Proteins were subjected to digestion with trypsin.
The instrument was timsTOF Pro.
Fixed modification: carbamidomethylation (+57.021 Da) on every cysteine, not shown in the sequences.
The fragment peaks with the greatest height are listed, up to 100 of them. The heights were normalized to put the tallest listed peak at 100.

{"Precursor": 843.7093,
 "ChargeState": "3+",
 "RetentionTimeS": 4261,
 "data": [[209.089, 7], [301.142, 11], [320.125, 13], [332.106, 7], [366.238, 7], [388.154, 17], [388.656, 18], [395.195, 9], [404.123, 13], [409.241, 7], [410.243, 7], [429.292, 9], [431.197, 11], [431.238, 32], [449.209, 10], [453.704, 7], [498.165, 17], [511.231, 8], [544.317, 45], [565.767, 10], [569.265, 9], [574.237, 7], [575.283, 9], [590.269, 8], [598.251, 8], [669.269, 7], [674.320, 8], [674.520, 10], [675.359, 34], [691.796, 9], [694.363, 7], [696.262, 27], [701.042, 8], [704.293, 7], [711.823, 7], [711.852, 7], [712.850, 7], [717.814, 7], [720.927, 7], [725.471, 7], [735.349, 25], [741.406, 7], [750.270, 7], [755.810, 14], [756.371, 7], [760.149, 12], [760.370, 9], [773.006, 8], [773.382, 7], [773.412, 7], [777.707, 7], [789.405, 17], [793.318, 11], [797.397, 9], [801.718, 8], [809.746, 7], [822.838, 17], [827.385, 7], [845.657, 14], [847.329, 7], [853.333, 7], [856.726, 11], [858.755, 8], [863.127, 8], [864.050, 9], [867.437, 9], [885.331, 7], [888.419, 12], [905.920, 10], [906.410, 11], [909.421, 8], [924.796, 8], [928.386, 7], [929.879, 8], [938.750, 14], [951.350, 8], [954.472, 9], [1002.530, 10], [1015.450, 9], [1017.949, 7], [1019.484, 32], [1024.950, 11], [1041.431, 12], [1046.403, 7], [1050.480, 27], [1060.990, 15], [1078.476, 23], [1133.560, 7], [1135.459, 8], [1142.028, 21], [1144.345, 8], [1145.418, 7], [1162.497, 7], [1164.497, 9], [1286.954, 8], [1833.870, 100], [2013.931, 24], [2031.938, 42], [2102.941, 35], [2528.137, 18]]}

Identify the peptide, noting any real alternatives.
SCYSPTPLLSEDTCENMLQGAR (prob. 0.99)

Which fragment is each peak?
332.106 SED internal, 404.123 CEN internal, 409.241 PTPL internal, 431.238 y4, 498.165 b4, 544.317 y5, 590.269 y10^2, 675.359 y6, 696.262 b6, 755.810 y13^2, 789.405 y7, 793.318 b7, 906.410 b8, 1019.484 b9, 1078.476 y9, 1162.497 y10-NH3, 1833.870 y16, 2013.931 y18-H2O, 2031.938 y18

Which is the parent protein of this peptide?
Cysteine-rich motor neuron 1 protein (LOC106613828, A0A1S3T5U8, Salmo salar), residues 230 to 251.

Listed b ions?
b4, b6, b7, b8 and b9.

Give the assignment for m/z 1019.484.
At m/z 1019.484: b9, corresponding to the first 9 residues (SCYSPTPLL), charge 1+.